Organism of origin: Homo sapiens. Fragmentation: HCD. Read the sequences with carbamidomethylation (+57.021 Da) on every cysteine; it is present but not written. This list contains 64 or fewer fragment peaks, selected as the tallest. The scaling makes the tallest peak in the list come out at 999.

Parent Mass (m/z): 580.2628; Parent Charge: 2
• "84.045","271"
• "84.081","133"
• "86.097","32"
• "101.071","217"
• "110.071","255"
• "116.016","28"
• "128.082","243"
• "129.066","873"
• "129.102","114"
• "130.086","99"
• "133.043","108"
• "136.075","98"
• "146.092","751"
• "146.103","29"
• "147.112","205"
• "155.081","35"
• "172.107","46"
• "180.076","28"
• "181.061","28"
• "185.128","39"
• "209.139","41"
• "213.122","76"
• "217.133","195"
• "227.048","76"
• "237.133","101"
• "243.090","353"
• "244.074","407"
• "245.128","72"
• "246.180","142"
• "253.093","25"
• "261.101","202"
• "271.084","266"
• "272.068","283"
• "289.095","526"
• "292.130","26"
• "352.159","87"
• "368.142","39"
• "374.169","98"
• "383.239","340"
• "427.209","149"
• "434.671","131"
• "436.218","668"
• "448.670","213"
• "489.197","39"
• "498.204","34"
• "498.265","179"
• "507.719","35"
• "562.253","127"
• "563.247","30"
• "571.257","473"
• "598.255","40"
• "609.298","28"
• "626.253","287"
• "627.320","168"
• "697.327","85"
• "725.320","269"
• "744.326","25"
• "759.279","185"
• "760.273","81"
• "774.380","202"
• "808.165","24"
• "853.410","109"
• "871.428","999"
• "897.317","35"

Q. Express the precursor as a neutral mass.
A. Result 1158.511 Da; calc: (m/z − 1.00728) × 2.

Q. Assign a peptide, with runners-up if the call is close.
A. QCPFEDHVK (99%)

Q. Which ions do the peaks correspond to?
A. 871.43 -> y(7), 436.22 -> y(7)++, 289.10 -> b(2), 571.26 -> p-H2O++, 383.24 -> y(3), 626.25 -> internal PFEDH, 272.07 -> b(2)-NH3, 84.05 -> immonium E-H2O, 725.32 -> internal PFEDHV, 271.08 -> b(2)-H2O, 110.07 -> immonium H, 101.07 -> a(1), 448.67 -> b(7)-H2O++, 147.11 -> y(1), 774.38 -> y(6), 261.10 -> a(2), 217.13 -> internal PF-CO, 759.28 -> b(6)-H2O, 498.27 -> y(4), 427.21 -> y(7)-H2O++, 246.18 -> y(2), 84.08 -> immonium K-NH3, 129.10 -> y(1)-H2O, 853.41 -> y(7)-H2O, 133.04 -> immonium C(cam), 237.13 -> internal HV, 130.09 -> y(1)-NH3, 374.17 -> internal PFE, 352.16 -> internal DHV, 245.13 -> internal PF, 209.14 -> internal HV-CO, 489.20 -> internal PFED, 368.14 -> b(3)-H2O, 897.32 -> b(7)-NH3, 507.72 -> y(8)-NH3++, 498.20 -> b(8)-H2O++, 609.30 -> y(5)-H2O, 253.09 -> internal DH

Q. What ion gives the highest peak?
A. Ion y(7) is the peak at m/z 871.428: the last 7 residues (PFEDHVK), charge 1+.

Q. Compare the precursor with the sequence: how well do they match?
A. The computed m/z is 580.2637; the error is therefore -1.5 ppm.

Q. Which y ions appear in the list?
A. y1, y2, y3, y4, y6 and y7.

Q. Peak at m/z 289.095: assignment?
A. Assignment for m/z 289.095: b(2), i.e. the first 2 residues (QC), charge 1+.